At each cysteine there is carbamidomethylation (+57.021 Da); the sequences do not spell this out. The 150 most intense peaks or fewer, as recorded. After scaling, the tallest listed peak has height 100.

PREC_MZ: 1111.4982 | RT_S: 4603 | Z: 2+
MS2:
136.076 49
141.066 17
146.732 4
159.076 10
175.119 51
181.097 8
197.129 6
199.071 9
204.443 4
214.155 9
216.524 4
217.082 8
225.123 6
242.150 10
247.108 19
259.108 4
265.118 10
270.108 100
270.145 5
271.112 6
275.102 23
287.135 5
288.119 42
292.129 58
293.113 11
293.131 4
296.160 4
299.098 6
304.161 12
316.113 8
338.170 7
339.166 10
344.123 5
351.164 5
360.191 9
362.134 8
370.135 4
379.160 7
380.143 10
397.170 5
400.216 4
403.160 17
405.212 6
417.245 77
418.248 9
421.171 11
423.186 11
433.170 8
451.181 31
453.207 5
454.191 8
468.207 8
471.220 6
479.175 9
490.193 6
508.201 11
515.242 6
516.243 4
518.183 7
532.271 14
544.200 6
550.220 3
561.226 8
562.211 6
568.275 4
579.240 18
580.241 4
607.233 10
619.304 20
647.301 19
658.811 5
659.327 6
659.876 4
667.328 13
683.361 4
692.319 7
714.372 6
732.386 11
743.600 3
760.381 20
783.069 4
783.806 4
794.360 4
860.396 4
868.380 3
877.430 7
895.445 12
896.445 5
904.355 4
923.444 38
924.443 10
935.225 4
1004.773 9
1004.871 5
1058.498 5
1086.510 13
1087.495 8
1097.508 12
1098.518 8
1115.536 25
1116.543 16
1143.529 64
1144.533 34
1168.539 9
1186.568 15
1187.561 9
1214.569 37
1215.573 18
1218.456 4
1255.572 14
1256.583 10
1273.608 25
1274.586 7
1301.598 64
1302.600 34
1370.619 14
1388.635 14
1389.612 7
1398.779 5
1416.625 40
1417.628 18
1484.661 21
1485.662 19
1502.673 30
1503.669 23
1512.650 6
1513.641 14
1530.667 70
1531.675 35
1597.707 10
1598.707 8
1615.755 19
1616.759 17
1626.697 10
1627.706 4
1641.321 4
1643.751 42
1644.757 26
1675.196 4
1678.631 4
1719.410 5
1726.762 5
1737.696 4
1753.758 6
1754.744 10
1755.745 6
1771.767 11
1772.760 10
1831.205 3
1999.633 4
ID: ASEYQLNDSAAYYLN(+0.98)DLDR 99%
Elemental formula: C96H140N24O37; Monoisotopic mass: 2220.9811 Da; Precursor error: +0.3 ppm; Intensity explained: 52%; From protein: Guanine nucleotide-binding protein G(t) subunit alpha-3 (GNAT3, A8MTJ3); Position in protein: 143-161; Species: Homo sapiens; Measured neutral mass: 2220.982 Da; Residues whose order the peaks leave open: A1-S2, A11-D18
Annotated peaks: 136.076 imm(Y) | 141.066 b2-18 | 159.076 b2 | 175.119 y1 | 199.071 internal SE-18 | 214.155 internal QL-28 | 217.082 internal SE | 242.150 internal QL | 265.118 internal EY-28 | 270.108 b3-18 | 271.112 b3-18+i | 275.102 internal EY-18 | 288.119 b3 | 292.129 internal YQ | 293.113 internal EY | 293.131 internal YQ+i | 362.134 internal SEY-18 | 380.143 internal SEY | 403.160 internal EYQ-18 | 405.212 internal YQL | 421.171 internal EYQ | 423.186 a4 | 433.170 b4-18 | 451.181 b4 | 471.220 internal QLND | 508.201 internal SEYQ | 561.226 b5-18 | 562.211 b5-17 | 579.240 b5 | 580.241 b5+i | 692.319 b6 | 1143.529 y9 | 1144.533 y9+i | 1214.569 y10 | 1215.573 y10+i | 1301.598 y11 | 1302.600 y11+i | 1416.625 y12 | 1417.628 y12+i | 1512.650 y13-18 | 1513.641 y13-17 | 1530.667 y13 | 1531.675 y13+i | 1643.751 y14 | 1644.757 y14+i

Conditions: Sample species: Homo sapiens. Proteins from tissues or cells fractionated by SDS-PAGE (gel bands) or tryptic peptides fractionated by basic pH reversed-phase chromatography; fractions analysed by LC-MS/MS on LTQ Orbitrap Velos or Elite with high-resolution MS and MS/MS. Sample details: clinical group: histologically normal; time: adult; material: retina; extract: basic reversed-phase peptide fractionation; method: basic reversed-phase fractionation, LTQ Orbitrap Elite; fraction: 04. Peptides were generated by digestion with trypsin. Fragmentation technique: HCD.